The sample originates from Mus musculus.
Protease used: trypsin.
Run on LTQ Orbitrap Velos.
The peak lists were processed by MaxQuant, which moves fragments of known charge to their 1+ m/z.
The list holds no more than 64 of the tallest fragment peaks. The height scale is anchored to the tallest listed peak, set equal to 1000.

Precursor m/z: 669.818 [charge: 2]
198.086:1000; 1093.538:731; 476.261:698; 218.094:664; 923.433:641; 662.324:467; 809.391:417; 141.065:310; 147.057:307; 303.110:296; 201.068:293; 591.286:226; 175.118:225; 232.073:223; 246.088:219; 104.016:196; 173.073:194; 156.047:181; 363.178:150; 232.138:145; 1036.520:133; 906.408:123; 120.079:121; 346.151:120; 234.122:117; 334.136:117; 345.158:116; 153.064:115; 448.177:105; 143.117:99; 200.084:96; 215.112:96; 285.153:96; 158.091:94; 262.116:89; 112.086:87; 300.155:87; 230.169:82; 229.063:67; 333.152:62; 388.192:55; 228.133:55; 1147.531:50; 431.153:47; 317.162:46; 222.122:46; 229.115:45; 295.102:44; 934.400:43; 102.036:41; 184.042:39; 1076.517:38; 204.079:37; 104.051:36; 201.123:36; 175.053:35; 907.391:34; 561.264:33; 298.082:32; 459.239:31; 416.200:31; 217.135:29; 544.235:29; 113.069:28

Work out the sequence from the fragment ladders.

The precursor has m/z 669.818 and charge 2+, which gives a neutral mass of 1337.621 Da.

For the y series, read from the C-terminus and start from water plus a proton (19.018):
y1 175.118: +156.100 = R
y2 232.138: +57.020 = G
y3 363.178: +131.040 = M
y4 476.261: +113.083 = L/I
y5 591.286: +115.025 = D
y6 662.324: +71.038 = A
y7 809.391: +147.067 = F
y8 923.433: +114.042 = N
y9 1036.520: +113.087 = L/I
y10 1093.538: +57.018 = G
Beyond the last y ion, up to the whole peptide (MH+): 245.09 = a gap consistent with A + C(+71.04), or M + N

b ions read from the N-terminal end; the starting point is a proton (1.007):
b2 246.088: +245.081 = a gap consistent with A + C(+71.04), or M + N
b3 303.110: +57.022 = G

The steps fix [245.081]GLNFADLMGR, where a mass stands for residues that they leave open. L is written for L/I.

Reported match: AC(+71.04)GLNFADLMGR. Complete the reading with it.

245.081 Da is AC(+71.04), whose residues add up to 245.083.
Total: 1337.622 Da calculated, 1337.621 Da from the precursor.

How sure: very high, 99%
Ion assignments:
ion	m/z
y1	175.12
y2	232.14
y3	363.18
y4	476.26
y5	591.29
y6	662.32
y7	809.39
y8	923.43
y9	1036.52
y10	1093.54
b2	246.09
b3	303.11
y1-17	158.09
y2-17	215.11
y3-17	346.15
y4-17	459.24
y8-17	906.41
y10-17	1076.52
a2	218.09
int DL-28	201.12
int C(+71.04)G-28	204.08
int LN	228.13
int DL	229.12
int C(+71.04)G	232.07
int NF-28	234.12
int NF	262.12
int GLN	285.15
int ADL	300.16
int NFA	333.15
int FAD	334.14
int C(+71.04)GL	345.16
int NFAD	448.18
imm(M)	104.05
imm(R-17)	112.09
imm(F)	120.08